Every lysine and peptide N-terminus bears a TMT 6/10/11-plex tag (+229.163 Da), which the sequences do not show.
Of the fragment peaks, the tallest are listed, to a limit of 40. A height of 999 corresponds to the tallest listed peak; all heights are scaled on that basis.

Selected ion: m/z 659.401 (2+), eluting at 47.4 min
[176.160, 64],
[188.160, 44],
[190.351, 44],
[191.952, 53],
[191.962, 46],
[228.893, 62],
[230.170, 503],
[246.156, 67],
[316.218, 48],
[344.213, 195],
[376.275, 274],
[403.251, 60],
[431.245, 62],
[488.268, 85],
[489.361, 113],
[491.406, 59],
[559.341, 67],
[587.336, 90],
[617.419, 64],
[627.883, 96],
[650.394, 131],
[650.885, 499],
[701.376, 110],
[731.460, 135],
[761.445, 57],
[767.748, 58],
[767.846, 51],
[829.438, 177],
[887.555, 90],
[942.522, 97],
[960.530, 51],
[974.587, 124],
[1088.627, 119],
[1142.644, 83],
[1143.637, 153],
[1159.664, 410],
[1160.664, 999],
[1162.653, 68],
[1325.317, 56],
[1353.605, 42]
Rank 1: NSGVNQLK (0.99)
Calculated monoisotopic mass: 1316.7818 Da
Bond coverage: 7 of 7
Measured neutral mass: 1316.787 Da
Identified fragments:
  230.170 tag ion
  650.885 precursor-NH3^2
  376.275 y1
  344.213 b1
  829.438 b6
  731.460 y4
  650.394 precursor-H2O^2
  974.587 y7
  489.361 y2
  701.376 b5
  942.522 b7
  587.336 b4
  887.555 y6
  488.268 b3
  559.341 a4
  617.419 y3
  431.245 b2
  403.251 a2
  316.218 a1

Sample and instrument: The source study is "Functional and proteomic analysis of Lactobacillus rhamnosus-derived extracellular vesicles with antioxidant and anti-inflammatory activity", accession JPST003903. Taxonomy: Lacticaseibacillus rhamnosus. The sample: strain: BS-Pro-8 (KCTC 15876BP); material: bacterial vesicles (extracellular vesicles and cell-derived vesicles, pooled); method: TMT 6-plex, nano-LC C18, Orbitrap Exploris 480; tmt channels: extracellular vesicles and cell-derived vesicles. Proteins were cut into peptides with trypsin. Note that fragmentation was by HCD.